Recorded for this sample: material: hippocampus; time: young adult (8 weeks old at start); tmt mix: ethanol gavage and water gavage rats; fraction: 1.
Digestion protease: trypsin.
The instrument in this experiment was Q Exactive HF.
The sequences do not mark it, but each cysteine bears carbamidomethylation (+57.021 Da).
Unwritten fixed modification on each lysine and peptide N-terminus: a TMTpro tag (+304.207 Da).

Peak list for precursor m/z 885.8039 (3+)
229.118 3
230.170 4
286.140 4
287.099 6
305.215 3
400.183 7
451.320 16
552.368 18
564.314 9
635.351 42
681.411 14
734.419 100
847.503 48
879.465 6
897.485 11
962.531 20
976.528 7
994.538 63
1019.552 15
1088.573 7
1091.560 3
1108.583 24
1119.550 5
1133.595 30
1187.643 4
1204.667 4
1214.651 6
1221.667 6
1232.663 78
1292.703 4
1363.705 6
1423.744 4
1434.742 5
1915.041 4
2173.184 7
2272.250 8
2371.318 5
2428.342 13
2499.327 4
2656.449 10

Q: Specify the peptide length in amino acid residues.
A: 20 residues in total.

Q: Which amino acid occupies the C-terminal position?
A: Lysine (K)

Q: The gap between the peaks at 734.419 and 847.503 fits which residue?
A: Measured gap 113.084 versus residue mass 113.084: a match to leucine or isoleucine (L/I).

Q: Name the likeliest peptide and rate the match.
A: GAMAVIDGNVMAINPSEETK, secure

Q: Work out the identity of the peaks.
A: 451.320 is y1; 552.368 is y2; 681.411 is y3; 897.485 is y5; 994.538 is y6; 1108.583 is y7; 1221.667 is y8; 1292.703 is y9; 1423.744 is y10; 564.314 is b3; 635.351 is b4; 734.419 is b5; 847.503 is b6; 962.531 is b7; 1019.552 is b8; 1133.595 is b9; 1232.663 is b10; 1363.705 is b11; 1434.742 is b12; 976.528 is y6-18; 1091.560 is y7-17; 1214.651 is b10-18; 1204.667 is a10; 229.118 is internal ID; 286.140 is internal IDG; 287.099 is internal DGN; 400.183 is internal IDGN; 305.215 is tag ion